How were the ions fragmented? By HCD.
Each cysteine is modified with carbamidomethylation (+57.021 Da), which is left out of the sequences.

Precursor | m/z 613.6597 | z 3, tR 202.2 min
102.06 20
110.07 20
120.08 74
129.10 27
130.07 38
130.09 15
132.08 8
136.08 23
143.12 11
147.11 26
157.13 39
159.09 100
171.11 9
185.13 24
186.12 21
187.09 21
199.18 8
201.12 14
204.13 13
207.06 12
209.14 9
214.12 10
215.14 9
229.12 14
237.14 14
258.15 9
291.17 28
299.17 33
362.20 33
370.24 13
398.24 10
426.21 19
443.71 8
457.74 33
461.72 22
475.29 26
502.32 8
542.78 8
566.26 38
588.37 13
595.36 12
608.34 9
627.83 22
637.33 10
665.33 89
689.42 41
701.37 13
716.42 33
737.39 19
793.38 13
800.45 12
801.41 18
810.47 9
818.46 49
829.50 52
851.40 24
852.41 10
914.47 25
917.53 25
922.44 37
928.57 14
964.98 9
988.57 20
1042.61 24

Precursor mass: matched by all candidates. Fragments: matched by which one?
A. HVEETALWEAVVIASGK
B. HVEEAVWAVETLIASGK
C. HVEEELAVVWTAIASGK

B. b and y ion matches: 7 for A, 17 for B and 7 for C.

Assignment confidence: very high, 99%
Interpreted peaks: 102.06 imm E, 110.07 imm H, 129.10 y(1)-H2O, 130.09 y(1)-NH3, 143.12 internal-AV-CO, 147.11 y(1), 157.13 internal-IA-CO, 159.09 imm W, 171.11 internal-AV, 185.13 internal-IA, 186.12 y(2)-H2O, 201.12 internal-VE-CO, 204.13 y(2), 209.14 a(2), 215.14 internal-TL, 229.12 internal-VE, 237.14 b(2), 291.17 y(3), 362.20 y(4), 426.21 b(7)^2, 461.72 b(8)^2, 475.29 y(5), 566.26 b(5), 588.37 y(6), 637.33 a(6), 665.33 b(6), 689.42 y(7), 800.45 y(8)-H2O, 818.46 y(8), 851.40 b(7), 917.53 y(9), 922.44 b(8), 988.57 y(10)